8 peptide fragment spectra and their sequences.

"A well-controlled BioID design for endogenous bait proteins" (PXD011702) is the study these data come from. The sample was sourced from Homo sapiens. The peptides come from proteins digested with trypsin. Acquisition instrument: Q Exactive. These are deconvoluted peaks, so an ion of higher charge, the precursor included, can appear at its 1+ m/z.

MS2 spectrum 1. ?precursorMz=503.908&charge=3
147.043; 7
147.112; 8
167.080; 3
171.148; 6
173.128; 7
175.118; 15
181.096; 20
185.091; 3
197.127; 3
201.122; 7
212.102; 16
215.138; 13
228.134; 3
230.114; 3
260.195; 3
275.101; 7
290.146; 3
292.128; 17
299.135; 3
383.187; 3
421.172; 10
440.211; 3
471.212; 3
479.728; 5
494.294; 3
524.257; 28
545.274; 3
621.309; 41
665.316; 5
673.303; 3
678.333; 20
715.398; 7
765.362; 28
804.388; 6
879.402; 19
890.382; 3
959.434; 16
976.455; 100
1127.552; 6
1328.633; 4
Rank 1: YQELPNSGPPHDR
Estimated confidence: very strong
Calculated monoisotopic mass: 1508.7008 Da
Intensity explained: 75%
Order not fixed by the main ion series: Y1-Q2, P10-H11
Fragment matches:
  175.118 y1
  290.146 y2
  524.257 y4
  621.309 y5
  678.333 y6
  765.362 y7
  383.187 y7++
  879.402 y8
  440.211 y8++
  976.455 y9
  545.274 y10++
  292.128 b2
  421.172 b3
  959.434 y9-NH3
  479.728 y9-H2O++
  1328.633 y12-H2O
  665.316 y12-NH3++
  275.101 b2-NH3
  212.102 internal PN
  299.135 internal PNS

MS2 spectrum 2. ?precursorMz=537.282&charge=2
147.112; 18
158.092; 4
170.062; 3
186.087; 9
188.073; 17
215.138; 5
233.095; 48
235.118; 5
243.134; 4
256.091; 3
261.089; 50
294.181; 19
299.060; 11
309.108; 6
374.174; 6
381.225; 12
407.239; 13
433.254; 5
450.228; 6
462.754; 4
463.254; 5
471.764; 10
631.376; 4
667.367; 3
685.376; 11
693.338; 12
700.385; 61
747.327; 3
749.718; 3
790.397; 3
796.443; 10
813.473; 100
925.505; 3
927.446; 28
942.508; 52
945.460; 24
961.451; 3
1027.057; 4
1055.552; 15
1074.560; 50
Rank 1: MEIYRPHK
Estimated confidence: very strong
Calculated monoisotopic mass: 1072.5488 Da
Intensity explained: 69%
Order not fixed by the main ion series: Y4-R5
Fragment matches:
  147.112 y1
  381.225 y3
  700.385 y5
  813.473 y6
  407.239 y6++
  942.508 y7
  471.764 y7++
  261.089 b2
  374.174 b3
  693.338 b5
  790.397 b6
  927.446 b7
  796.443 y6-NH3
  462.754 y7-H2O++
  463.254 y7-NH3++
  233.095 a2
  215.138 internal EI-CO
  235.118 internal PH
  243.134 internal EI
  433.254 internal IYR

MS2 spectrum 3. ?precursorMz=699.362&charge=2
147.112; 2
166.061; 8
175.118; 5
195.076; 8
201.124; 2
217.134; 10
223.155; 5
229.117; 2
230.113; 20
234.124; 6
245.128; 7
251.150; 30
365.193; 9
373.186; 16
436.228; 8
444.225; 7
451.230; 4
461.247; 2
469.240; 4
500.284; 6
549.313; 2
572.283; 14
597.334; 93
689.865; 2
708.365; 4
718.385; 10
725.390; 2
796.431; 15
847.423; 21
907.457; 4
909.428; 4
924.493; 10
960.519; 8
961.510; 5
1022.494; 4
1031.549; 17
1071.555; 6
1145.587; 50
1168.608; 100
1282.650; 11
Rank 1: TQPFQAQPPQQK
Estimated confidence: very strong
Calculated monoisotopic mass: 1396.7099 Da
Intensity explained: 59%
Order not fixed by the main ion series: T1-Q2, P9-Q11
Fragment matches:
  147.112 y1
  500.284 y4
  597.334 y5
  725.390 y6
  796.431 y7
  924.493 y8
  1071.555 y9
  1168.608 y10
  230.113 b2
  708.365 y6-NH3
  907.457 y8-NH3
  217.134 internal PF-CO
  245.128 internal PF
  373.186 internal QPF
  444.225 internal PFQA
  451.230 internal QPPQ
  572.283 internal PFQAQ

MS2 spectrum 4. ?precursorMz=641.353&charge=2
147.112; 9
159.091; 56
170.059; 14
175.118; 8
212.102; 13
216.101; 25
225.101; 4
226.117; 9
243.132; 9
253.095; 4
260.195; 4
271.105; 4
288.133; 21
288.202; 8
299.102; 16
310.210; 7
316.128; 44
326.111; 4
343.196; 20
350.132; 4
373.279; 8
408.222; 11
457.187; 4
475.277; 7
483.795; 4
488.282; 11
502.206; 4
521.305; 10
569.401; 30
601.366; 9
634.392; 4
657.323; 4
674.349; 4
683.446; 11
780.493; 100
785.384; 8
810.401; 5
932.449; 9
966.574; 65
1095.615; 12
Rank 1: WEWPNPVLLK
Estimated confidence: very strong
Calculated monoisotopic mass: 1280.6917 Da
Intensity explained: 70%
Order not fixed by the main ion series: P6-V7
Fragment matches:
  147.112 y1
  260.195 y2
  373.279 y3
  569.401 y5
  683.446 y6
  780.493 y7
  966.574 y8
  483.795 y8++
  1095.615 y9
  316.128 b2
  502.206 b3
  475.277 y8-NH3++
  288.133 a2
  212.102 internal PN
  310.210 internal PVL
  408.222 internal PNPV
  521.305 internal PNPVL
  634.392 internal PNPVLL
  159.091 imm(W)

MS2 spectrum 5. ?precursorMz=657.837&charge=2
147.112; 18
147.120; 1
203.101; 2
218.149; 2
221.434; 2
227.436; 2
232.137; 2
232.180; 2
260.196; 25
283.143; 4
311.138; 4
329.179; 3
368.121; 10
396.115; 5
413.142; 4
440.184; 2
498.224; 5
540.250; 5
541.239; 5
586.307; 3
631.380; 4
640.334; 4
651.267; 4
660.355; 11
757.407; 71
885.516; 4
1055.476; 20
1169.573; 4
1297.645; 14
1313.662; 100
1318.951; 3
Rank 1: SGNGNKPPSTDLK
Estimated confidence: strong
Calculated monoisotopic mass: 1313.6575 Da
Intensity explained: 46%
Order not fixed by the main ion series: S1-K6, P8-D11
Fragment matches:
  147.112 y1
  260.196 y2
  660.355 y6
  757.407 y7
  1055.476 b11
  413.142 b5-NH3
  540.250 b6-H2O
  541.239 b6-NH3

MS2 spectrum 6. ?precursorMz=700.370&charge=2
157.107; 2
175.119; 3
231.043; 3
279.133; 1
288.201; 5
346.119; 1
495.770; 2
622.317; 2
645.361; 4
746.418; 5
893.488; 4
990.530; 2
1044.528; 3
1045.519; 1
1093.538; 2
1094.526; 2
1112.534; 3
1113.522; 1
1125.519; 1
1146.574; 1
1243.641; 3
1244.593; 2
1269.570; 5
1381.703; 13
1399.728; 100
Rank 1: RPPEVFEQEIR
Estimated confidence: strong
Calculated monoisotopic mass: 1398.7256 Da
Intensity explained: 69%
Order not fixed by the main ion series: P3-E9
Fragment matches:
  175.119 y1
  288.201 y2
  1146.574 y9
  622.317 y10++
  1112.534 b9
  157.107 y1-H2O
  1094.526 b9-H2O
  1399.728 precursor

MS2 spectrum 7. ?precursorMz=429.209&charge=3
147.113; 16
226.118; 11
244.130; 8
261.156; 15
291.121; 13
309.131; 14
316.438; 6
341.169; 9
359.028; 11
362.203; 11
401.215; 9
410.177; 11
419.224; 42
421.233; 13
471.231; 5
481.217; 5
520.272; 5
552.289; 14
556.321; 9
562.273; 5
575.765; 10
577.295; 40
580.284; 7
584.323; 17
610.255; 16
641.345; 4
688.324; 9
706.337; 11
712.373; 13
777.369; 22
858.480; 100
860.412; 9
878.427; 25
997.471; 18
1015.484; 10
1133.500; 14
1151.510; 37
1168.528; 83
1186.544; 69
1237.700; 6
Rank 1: VGNHTAEGTGTNK
Estimated confidence: very strong
Calculated monoisotopic mass: 1284.6058 Da
Intensity explained: 60%
Order not fixed by the main ion series: G2-N3
Fragment matches:
  147.113 y1
  261.156 y2
  362.203 y3
  419.224 y4
  520.272 y5
  577.295 y6
  706.337 y7
  777.369 y8
  878.427 y9
  1015.484 y10
  1186.544 y12
  580.284 b6
  244.130 y2-NH3
  401.215 y4-H2O
  688.324 y7-H2O
  860.412 y9-H2O
  997.471 y10-H2O
  1168.528 y12-H2O
  562.273 b6-H2O
  552.289 a6
  309.131 internal GNH
  410.177 internal GNHT

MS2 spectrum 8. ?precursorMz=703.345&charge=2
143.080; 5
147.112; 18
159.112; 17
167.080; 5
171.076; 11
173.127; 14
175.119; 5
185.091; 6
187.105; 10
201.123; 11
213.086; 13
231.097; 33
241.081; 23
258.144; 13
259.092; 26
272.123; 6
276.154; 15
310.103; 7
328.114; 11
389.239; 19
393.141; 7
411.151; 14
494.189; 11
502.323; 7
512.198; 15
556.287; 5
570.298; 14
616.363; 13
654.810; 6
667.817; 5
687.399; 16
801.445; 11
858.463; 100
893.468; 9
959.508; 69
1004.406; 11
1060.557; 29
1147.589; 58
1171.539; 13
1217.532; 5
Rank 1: EESTTGNANLLEK
Estimated confidence: very strong
Calculated monoisotopic mass: 1404.6733 Da
Intensity explained: 68%
Order not fixed by the main ion series: none
Fragment matches:
  147.112 y1
  276.154 y2
  389.239 y3
  502.323 y4
  616.363 y5
  687.399 y6
  801.445 y7
  858.463 y8
  959.508 y9
  1060.557 y10
  1147.589 y11
  259.092 b2
  258.144 y2-H2O
  241.081 b2-H2O
  328.114 b3-H2O
  231.097 a2